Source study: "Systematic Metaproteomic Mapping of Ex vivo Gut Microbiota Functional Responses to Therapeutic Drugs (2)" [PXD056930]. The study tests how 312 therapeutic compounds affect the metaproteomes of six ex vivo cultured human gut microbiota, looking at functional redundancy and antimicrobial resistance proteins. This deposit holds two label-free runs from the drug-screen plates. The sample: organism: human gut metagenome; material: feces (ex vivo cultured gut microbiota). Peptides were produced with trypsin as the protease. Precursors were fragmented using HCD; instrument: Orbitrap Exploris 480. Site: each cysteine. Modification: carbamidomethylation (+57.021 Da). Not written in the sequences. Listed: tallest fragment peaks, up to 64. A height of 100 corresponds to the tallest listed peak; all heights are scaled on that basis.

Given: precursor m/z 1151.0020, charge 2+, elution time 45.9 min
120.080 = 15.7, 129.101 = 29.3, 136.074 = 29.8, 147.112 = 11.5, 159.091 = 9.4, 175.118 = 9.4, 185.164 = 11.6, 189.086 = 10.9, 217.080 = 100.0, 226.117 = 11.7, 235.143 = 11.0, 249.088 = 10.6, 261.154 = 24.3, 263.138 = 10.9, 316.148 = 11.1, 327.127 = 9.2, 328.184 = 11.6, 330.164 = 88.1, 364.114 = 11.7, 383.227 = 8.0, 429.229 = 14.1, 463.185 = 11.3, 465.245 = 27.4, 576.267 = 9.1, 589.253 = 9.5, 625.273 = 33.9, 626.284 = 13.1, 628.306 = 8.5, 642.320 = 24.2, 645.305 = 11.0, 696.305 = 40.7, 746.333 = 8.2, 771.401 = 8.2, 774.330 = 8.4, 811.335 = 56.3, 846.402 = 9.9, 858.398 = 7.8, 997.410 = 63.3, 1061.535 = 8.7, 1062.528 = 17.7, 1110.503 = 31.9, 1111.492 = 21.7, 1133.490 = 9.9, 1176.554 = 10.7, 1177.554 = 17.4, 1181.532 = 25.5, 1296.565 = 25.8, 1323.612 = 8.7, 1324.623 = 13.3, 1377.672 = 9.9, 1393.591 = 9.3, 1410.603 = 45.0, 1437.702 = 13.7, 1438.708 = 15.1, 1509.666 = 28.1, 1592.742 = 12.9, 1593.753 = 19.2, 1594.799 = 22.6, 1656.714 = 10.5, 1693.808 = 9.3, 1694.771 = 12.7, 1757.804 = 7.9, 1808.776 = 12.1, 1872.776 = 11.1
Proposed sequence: SEIVDTM[+15.9949]VNDALWDACGFNK
Est. probability: 45%
Competing matches: SELVDTM[+15.9949]VNDALWDACGFNK (prob. 45%)
These differ only by I and L, which have the same mass.
Neutral mass: 2299.989 Da
Peak annotations (first sequence):
ion	m/z
immonium F	120.080
y_1-H2O	129.101
y_1	147.112
immonium W	159.091
a_2	189.086
b_2	217.080
internal TM[+15.9949]	249.088
y_2	261.154
internal VDT	316.148
internal IVD	328.184
b_3	330.164
internal DTM[+15.9949]	364.114
b_4	429.229
internal VDTM[+15.9949]	463.185
y_4	465.245
y_5	625.273
b_6	645.305
y_6	696.305
y_13-H2O(2+)	746.333
b_7-H2O	774.330
y_7	811.335
y_8	997.410
y_9	1110.503
y_10	1181.532
y_11	1296.565
y_12	1410.603
y_13	1509.666
y_14	1656.714
y_16-CH4SO	1808.776
y_16	1872.776